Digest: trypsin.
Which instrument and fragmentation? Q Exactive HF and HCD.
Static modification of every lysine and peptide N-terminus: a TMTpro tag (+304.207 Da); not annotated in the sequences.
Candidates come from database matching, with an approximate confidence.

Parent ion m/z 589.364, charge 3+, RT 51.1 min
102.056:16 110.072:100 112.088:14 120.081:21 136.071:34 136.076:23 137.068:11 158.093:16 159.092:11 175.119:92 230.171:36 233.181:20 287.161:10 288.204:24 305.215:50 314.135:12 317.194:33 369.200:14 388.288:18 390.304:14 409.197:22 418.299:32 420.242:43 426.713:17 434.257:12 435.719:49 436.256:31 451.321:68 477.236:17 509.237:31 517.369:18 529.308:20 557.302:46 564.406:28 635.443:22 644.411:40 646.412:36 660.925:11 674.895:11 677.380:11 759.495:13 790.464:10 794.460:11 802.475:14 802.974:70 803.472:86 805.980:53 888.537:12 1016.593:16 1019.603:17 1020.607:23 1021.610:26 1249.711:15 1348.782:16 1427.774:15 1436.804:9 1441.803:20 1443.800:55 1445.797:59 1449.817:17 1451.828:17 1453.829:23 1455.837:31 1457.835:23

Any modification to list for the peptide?
None to report.

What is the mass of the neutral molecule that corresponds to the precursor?
It comes to 1765.070 Da, via (m/z − 1.00728) × 3.

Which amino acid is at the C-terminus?
R, arginine.

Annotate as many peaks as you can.
  102.056 E immonium
  112.088 R-NH3 immonium
  158.093 y1-NH3
  175.119 y1
  305.215 tag ion
  317.194 y3
  390.304 a1
  418.299 b1
  517.369 b2
  646.412 b3
  660.925 b6^2+
  674.895 y9^2+
  759.495 b4
  888.537 b5
  1249.711 y8
  1348.782 y9

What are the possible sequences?
LVEIEKEAAR
Estimated confidence: confident, 99%

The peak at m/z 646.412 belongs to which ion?
m/z 646.412 is labelled b3, which refers to the first 3 residues (LVE), charge 1+.

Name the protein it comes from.
Serine/threonine/tyrosine-interacting-like protein 2 (Styxl2, Q148W8), residues 478 to 487.

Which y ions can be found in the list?
y1, y3, y8 and y9.

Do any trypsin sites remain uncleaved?
missed=1; after K6.